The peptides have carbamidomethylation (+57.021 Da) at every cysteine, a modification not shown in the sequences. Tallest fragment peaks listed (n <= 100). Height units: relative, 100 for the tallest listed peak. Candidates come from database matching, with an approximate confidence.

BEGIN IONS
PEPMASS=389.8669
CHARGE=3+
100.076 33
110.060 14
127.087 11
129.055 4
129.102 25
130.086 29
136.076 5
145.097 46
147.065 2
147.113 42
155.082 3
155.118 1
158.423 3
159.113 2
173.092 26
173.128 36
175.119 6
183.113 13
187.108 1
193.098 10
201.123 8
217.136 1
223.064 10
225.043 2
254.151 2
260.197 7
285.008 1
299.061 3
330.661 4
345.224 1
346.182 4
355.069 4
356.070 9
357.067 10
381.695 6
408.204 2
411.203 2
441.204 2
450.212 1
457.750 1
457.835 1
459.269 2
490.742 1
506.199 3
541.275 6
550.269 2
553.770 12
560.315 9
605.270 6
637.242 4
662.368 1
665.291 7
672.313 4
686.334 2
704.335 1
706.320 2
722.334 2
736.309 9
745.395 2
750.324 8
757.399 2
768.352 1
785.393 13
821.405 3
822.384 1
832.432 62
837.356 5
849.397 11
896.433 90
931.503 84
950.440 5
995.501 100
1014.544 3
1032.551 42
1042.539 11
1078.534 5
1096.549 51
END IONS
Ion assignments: y1-H2O 129.102, y1-NH3 130.086, a2 145.097, y1 147.113, b2-H2O 155.082, internal VS-CO 159.113, b2 173.092, internal TV-CO 173.128, internal TV-H2O 183.113, internal VS 187.108, internal TV 201.123, b3-H2O 254.151, y2 260.197, internal SM[Oxidation]RD 506.199, y5 662.368, y7-CH4SO 832.432, y7 896.433, y8-CH4SO 931.503, y8 995.501, y9-CH4SO 1032.551, y9-H2O 1078.534, y9 1096.549
What it could be:
1. ATVSM[Oxidation]RDMLK - 0.90
2. ATVSMRDM[Oxidation]LK - 0.10
The fragments leave the site open.
Modifications: oxidation on M5
Formula: C47H86N14O16S2
Theoretical neutral mass: 1166.5788 Da
Matched intensity: 70%
Backbone bonds with an ion: 6 of 9
Protein match: Small ribosomal subunit protein uS2 (rpsB, P0A7V2)
Location: 2-11
Protein's organism: Escherichia coli
Neutral mass: 1166.579 Da
Order not shown by the fragments: S4-M5, R6-M8

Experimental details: Biological source: Escherichia coli. Experimental condition: strain: chi1488 (minicell-producing); material: minicells (cell poles); extract: anti-GFP pull-down of MS2-GFP-bound RNA, on-bead tryptic digest. Proteins were digested with trypsin. Mass spectrometer used: Q Exactive Plus. The peak lists were processed by MaxQuant, which moves fragments of known charge to their 1+ m/z.